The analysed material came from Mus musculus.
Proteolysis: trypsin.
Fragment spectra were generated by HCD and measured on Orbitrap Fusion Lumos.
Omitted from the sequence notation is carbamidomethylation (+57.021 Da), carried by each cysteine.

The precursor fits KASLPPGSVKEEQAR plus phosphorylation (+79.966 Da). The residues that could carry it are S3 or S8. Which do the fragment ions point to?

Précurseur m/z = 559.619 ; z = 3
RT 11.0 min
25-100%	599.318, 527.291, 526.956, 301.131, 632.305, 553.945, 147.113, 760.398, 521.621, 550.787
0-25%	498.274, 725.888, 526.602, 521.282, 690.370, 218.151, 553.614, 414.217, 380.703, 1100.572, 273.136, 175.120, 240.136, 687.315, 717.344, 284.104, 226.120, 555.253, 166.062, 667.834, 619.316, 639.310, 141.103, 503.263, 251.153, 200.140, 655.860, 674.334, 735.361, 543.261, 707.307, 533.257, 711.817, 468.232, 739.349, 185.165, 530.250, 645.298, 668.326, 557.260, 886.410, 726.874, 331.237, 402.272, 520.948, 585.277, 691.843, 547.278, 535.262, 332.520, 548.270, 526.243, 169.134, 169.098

The modification sits at S3, so the peptide is KAS[+79.9663]LPPGSVKEEQAR. Checked against y10^2+ at 550.787, y11^2+ at 599.318 and y10 at 1100.572: S3 fits, no fit for S8.

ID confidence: very strong, 99%
Annotated peaks: 175.12 (y1 +R), 503.26 (y4 +EQA), 632.31 (y5 +E), 760.40 (y6 +K), 380.70 (y6^2+), 1100.57 (y10), 550.79 (y10^2+), 599.32 (y11^2+ +P), 655.86 (y12^2+ +L), 200.14 (b2 +KA), 674.33 (b6), 690.37 (y13-H3PO4^2+), 725.89 (y14-H3PO4^2+), 526.96 (precursor-H3PO4^3+), 553.61 (precursor-H2O^3+), 553.95 (precursor-NH3^3+), 527.29 (precursor-H3PO4^3+ isotope)